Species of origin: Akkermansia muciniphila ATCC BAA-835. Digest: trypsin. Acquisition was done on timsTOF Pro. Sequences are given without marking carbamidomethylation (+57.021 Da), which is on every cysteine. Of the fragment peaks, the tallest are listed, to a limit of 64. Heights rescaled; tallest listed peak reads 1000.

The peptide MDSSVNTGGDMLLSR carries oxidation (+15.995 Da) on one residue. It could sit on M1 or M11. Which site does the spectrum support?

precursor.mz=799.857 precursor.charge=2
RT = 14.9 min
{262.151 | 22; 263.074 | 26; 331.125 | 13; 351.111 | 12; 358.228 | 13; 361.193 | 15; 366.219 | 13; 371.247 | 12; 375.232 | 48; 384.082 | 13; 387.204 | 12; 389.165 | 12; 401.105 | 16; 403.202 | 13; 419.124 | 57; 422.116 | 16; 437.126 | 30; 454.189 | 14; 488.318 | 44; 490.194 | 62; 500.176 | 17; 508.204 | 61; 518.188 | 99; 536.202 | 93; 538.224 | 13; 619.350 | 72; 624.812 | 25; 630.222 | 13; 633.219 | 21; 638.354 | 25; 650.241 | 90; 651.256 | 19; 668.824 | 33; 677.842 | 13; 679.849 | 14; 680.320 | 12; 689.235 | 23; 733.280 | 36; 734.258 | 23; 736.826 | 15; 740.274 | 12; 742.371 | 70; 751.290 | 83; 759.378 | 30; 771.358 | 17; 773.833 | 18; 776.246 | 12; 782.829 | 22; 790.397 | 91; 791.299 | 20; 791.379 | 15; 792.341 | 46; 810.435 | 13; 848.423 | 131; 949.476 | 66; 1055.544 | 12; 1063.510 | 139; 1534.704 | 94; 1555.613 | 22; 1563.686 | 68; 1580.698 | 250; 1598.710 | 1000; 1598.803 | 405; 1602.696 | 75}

The modification is on M1: M[Oxidation]DSSVNTGGDMLLSR. The ions b5 at 536.202, y8 at 848.423 and y10 at 1063.510 fit M1 and not M11.

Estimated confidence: 99%
Peak annotations: [(262.151, "y2"), (263.074, "b2"), (331.125, "internal TGGD"), (375.232, "y3"), (387.204, "y7-H2O++"), (389.165, "internal DSSV"), (419.124, "b4-H2O"), (437.126, "b4"), (488.318, "y4"), (508.204, "a5"), (518.188, "b5-H2O"), (536.202, "b5"), (619.350, "y5"), (633.219, "b6-NH3"), (650.241, "b6"), (668.824, "y13++"), (733.280, "b7-H2O"), (734.258, "b7-NH3"), (751.290, "b7"), (791.299, "b8-NH3"), (848.423, "y8"), (949.476, "y9"), (1063.510, "y10"), (1598.710, "p")]